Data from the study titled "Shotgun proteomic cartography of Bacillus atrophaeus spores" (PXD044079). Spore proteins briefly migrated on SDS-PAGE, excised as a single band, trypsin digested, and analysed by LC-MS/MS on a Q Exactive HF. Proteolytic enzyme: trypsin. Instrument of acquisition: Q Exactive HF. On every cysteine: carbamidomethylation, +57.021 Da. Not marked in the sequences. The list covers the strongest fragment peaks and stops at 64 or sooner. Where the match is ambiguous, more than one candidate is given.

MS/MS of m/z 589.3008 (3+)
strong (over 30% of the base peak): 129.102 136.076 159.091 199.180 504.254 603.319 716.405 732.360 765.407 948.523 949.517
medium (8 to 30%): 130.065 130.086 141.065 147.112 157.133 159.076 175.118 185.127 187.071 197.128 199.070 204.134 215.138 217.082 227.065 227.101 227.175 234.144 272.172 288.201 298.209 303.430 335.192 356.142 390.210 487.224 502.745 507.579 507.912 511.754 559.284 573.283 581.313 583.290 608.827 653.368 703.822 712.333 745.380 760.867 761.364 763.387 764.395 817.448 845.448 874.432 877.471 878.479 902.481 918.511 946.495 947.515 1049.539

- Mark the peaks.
  - y1+, 175.118
- y3+, 390.210
- y4+, 504.254
- y5+, 603.319
- y6+, 716.405
- y7+, 902.481
- y8+, 1049.539
- y10++, 653.368
- y4-NH3+, 487.224
- b2-H2O+, 227.065
- b9-H2O++, 573.283
- a2+, 217.082
- parent-H2O+++, 583.290
- W immonium, 159.091

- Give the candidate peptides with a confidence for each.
  EDTDKKFWLVNTNR
Confidence in the match: almost certain

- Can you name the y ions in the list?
  y1, y3, y4, y5, y6, y7, y8 and y10.